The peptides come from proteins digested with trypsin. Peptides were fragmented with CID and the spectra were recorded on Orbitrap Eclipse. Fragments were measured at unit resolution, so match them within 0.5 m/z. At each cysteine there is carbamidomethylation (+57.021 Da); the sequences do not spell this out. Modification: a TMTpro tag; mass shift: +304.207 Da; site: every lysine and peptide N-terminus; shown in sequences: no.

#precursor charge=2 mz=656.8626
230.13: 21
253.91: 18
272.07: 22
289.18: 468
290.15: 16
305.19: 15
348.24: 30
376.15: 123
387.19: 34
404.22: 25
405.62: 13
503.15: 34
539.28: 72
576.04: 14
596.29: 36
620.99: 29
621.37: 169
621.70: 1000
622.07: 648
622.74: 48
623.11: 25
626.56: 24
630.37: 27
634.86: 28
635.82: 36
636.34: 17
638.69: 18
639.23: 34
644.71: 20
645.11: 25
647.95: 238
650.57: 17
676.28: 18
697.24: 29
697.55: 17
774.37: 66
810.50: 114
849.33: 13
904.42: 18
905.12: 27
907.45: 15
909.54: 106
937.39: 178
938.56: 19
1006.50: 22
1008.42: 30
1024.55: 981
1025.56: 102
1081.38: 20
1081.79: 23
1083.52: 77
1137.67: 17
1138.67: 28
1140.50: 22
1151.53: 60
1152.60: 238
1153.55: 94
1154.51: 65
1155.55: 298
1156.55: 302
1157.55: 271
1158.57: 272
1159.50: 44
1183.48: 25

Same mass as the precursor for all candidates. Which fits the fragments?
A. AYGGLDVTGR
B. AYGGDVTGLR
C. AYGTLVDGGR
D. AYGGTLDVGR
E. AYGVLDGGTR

Answer: C
Number of matched b and y ions: 7 for A, 7 for B, 14 for C, 7 for D and 6 for E.

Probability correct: 99%
Assigned peaks: 272.07 [y3-NH3], 289.18 [y3], 348.24 [a1], 376.15 [b1], 387.19 [y4-NH3], 404.22 [y4], 503.15 [y5], 539.28 [b2], 596.29 [b3], 647.95 [p-H2O 2+], 697.24 [b4], 774.37 [y8], 810.50 [b5], 909.54 [b6], 937.39 [y9], 938.56 [y9 M+1], 1006.50 [b7-H2O], 1024.55 [b7], 1025.56 [b7 M+1], 1138.67 [b9]